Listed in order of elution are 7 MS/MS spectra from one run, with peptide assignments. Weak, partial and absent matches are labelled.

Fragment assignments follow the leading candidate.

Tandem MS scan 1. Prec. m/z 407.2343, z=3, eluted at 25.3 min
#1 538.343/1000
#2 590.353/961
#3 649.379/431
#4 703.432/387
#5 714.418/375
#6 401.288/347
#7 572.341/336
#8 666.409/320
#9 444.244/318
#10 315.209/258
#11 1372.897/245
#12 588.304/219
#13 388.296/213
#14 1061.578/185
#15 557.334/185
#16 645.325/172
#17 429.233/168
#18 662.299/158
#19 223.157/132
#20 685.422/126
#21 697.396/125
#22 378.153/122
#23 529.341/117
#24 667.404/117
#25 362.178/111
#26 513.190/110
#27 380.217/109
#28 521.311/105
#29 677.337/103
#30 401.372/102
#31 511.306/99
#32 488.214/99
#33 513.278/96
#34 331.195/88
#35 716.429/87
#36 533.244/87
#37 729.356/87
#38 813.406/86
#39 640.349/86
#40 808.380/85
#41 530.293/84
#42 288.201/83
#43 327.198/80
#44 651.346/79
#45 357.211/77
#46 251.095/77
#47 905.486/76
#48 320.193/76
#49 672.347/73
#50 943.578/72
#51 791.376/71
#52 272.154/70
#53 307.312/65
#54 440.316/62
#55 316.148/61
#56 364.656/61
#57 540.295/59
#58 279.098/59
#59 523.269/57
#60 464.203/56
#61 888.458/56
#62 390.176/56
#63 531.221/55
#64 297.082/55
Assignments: 557.334 is b5-H2O, 645.325 is y6, 808.380 is y7, 530.293 is y5, 905.486 is b8, 888.458 is b8-NH3
Top candidate: IKAVYDTNPAK (confidence 90%)

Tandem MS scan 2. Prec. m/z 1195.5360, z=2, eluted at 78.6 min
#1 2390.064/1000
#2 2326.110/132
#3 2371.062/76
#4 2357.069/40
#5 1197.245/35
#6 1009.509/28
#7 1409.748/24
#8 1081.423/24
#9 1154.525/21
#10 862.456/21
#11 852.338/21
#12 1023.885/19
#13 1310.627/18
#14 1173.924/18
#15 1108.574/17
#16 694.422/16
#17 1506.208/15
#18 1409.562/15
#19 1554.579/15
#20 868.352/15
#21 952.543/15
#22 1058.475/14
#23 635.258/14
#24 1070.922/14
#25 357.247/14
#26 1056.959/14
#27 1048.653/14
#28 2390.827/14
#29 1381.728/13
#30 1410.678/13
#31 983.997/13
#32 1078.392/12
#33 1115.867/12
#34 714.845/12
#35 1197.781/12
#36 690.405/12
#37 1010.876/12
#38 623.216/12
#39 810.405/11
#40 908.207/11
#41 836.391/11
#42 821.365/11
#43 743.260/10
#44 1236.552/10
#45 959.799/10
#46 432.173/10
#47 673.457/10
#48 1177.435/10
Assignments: 2390.064 is precursor, 1009.509 is y9, 862.456 is y8, 852.338 is b7, 1310.627 is y12, 1108.574 is y10, 357.247 is y3, 623.216 is b5
Top candidate: M[Oxidation]QEAM[Oxidation]TQEVSDVFSDTTTPIK (confidence 90%)

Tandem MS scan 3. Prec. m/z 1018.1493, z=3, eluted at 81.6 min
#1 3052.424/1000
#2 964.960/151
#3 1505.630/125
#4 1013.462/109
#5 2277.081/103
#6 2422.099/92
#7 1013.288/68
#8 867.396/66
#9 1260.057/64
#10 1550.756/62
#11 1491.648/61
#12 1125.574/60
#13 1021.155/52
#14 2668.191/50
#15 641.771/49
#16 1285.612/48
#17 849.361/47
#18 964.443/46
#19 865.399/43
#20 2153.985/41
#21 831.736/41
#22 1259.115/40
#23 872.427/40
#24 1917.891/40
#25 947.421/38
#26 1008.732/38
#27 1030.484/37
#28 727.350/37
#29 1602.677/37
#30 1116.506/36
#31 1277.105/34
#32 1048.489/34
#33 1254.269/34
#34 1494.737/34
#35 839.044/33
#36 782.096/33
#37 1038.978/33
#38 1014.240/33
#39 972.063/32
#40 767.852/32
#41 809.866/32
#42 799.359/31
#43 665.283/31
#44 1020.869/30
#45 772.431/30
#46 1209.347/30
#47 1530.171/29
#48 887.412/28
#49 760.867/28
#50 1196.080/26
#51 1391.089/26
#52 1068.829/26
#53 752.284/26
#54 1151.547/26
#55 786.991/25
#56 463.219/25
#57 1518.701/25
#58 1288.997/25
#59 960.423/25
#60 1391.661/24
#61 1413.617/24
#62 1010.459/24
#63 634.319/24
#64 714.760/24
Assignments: 3052.424 is precursor, 2422.099 is y23, 867.396 is y15++, 1491.648 is y12, 1125.574 is b12, 964.443 is y17++, 1602.677 is y13-NH3, 1116.506 is y9, 1038.978 is b22-H2O++, 887.412 is y6
Top candidate: KM[Oxidation]GQAVPAPTGAPPGGQPDYSAAWAEYYR (confidence 60%); something unlisted (confidence 40%)

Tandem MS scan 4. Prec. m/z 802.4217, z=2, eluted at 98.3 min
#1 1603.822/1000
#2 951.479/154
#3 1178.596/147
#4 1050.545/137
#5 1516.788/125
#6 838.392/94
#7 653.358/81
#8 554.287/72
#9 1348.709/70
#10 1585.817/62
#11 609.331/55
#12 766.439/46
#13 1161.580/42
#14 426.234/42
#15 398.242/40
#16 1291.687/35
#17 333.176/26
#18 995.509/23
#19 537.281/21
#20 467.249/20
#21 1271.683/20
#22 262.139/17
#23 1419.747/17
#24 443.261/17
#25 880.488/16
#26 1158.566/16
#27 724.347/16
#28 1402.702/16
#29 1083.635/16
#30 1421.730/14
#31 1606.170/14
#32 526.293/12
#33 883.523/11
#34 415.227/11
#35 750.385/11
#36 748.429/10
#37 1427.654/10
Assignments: 1603.822 is precursor, 951.479 is y8, 1178.596 is y10, 1050.545 is y9, 1516.788 is y14, 838.392 is y7, 653.358 is b7, 554.287 is b6, 1348.709 is y12, 609.331 is y5, 766.439 is b8, 1161.580 is y10-NH3, 426.234 is b5, 398.242 is a5, 1291.687 is y11, 333.176 is y3, 995.509 is b10, 1271.683 is b12, 262.139 is y2, 1419.747 is y13, 880.488 is b9, 1158.566 is b11, 724.347 is y6, 1402.702 is y13-NH3, 526.293 is a6, 750.385 is y14-NH3++, 748.429 is b8-H2O
Top candidate: SPAGLQVLNDYLADK (confidence 99%)

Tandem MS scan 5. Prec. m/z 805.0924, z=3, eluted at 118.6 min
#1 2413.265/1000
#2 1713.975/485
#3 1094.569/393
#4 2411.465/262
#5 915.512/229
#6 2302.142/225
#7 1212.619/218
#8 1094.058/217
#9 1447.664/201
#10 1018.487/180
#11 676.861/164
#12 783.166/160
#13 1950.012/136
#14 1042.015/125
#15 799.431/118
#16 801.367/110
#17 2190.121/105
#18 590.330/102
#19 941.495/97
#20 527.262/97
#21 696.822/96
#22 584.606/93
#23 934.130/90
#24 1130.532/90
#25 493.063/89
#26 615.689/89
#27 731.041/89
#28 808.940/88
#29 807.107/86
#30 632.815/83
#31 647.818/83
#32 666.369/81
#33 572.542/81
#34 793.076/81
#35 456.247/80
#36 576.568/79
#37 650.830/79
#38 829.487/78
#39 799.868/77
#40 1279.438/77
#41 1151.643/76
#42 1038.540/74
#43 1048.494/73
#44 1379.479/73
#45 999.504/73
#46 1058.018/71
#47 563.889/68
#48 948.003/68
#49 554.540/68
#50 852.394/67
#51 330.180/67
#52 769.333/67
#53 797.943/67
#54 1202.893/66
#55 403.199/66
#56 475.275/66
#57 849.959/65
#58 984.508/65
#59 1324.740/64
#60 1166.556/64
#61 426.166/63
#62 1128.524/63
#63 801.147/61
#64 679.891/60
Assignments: 1713.975 is y16, 1094.569 is b10, 1094.058 is y20++, 799.431 is precursor-NH3+++, 456.247 is b4
Top candidate: LLNDEDPVVVTKAAM[Oxidation]IVNQLSK (confidence 60%); something unlisted (confidence 40%)

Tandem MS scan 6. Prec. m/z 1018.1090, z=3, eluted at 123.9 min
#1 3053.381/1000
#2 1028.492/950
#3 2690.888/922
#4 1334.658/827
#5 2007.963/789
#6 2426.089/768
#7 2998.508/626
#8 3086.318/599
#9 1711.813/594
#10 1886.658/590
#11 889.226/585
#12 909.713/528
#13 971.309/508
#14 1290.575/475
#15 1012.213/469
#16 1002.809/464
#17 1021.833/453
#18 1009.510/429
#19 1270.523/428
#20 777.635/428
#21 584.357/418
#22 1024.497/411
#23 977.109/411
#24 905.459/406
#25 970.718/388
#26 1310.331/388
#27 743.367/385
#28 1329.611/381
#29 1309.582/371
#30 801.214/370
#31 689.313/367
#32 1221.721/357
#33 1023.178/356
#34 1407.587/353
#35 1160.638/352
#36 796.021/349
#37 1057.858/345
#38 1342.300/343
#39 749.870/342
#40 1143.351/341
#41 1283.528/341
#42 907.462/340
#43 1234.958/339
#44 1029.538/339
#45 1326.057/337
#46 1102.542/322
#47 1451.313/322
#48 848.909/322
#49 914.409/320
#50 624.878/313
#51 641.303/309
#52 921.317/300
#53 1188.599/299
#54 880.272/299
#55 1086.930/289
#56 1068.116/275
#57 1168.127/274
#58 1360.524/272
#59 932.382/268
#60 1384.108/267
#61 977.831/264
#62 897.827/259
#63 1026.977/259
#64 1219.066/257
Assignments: 905.459 is b8, 1326.057 is y23-NH3++
Top candidate: LLASEIYDILQSSNM[Oxidation]ADGDSFNEM[Oxidation]NSR (confidence 60%); something unlisted (confidence 40%)

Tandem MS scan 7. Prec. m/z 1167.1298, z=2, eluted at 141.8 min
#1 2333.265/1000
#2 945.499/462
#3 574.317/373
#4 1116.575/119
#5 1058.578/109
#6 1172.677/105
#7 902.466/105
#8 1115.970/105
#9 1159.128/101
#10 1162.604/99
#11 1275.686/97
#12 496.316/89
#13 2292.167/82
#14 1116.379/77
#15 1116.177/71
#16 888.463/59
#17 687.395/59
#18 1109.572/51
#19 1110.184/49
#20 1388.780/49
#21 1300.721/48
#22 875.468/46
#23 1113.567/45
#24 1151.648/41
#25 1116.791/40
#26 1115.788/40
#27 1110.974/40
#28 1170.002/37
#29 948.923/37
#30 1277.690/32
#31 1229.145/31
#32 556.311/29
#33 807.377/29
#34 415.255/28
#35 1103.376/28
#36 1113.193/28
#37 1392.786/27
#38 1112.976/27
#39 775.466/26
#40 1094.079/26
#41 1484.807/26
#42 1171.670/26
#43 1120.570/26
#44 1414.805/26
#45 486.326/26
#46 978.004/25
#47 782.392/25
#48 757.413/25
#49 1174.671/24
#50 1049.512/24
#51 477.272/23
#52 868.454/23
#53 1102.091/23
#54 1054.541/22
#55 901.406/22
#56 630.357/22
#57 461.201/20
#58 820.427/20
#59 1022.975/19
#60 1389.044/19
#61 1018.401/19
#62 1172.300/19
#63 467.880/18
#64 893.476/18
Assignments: 2333.265 is precursor, 945.499 is y10, 574.317 is y6, 1058.578 is y11, 902.466 is b8-H2O, 1162.604 is b10, 1275.686 is b11, 496.316 is b5-H2O, 888.463 is y9, 687.395 is y7, 1388.780 is b12, 1300.721 is y13, 556.311 is y6-H2O, 415.255 is b4, 1171.670 is y12, 757.413 is b7, 477.272 is y5, 1102.091 is y21-NH3++
Top candidate: ILTSVDQYLELIGNSLPGTTAK (confidence 90%)

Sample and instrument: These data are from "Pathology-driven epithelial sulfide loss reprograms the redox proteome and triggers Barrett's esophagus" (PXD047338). Sample species: Homo sapiens. Recorded for this sample: material: esophageal biopsy. For digestion, trypsin was used. The data come from timsTOF Pro 2.